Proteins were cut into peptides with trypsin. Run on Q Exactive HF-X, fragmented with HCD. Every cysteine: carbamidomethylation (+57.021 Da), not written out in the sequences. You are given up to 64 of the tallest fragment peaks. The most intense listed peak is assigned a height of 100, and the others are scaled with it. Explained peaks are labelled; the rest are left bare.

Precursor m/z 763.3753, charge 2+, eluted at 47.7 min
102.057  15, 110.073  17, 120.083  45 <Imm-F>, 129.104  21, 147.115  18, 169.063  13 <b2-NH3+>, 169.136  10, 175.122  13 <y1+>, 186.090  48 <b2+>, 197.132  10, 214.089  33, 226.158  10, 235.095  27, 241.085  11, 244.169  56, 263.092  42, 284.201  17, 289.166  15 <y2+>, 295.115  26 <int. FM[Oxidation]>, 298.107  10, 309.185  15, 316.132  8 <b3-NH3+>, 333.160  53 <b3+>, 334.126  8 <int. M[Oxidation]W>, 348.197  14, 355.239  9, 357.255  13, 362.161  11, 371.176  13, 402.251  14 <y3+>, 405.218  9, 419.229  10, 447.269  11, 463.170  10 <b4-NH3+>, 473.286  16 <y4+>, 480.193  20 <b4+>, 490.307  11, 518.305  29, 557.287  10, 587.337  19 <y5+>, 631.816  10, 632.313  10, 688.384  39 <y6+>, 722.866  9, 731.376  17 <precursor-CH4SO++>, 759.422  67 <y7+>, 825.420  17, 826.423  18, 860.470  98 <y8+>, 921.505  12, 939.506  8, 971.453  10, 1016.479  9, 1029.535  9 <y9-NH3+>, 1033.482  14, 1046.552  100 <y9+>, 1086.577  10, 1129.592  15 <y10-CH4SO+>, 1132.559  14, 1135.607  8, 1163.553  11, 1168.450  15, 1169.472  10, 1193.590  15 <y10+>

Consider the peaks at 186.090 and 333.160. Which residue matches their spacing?
The residue mass of phenylalanine (F) is 147.068, which matches the gap of 147.070.

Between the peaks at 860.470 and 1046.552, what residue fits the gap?
The difference is 186.082, which corresponds to tryptophan (W), residue mass 186.079.

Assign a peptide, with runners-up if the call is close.
ANFM[Oxidation]WTATNALNR (99%)

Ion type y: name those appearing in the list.
y1, y2, y3, y4, y5, y6, y7, y8, y9 and y10.

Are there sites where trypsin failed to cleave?
No, none.

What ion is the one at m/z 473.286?
m/z 473.286 corresponds to y4+, i.e. the last 4 residues (ALNR), charge 1+.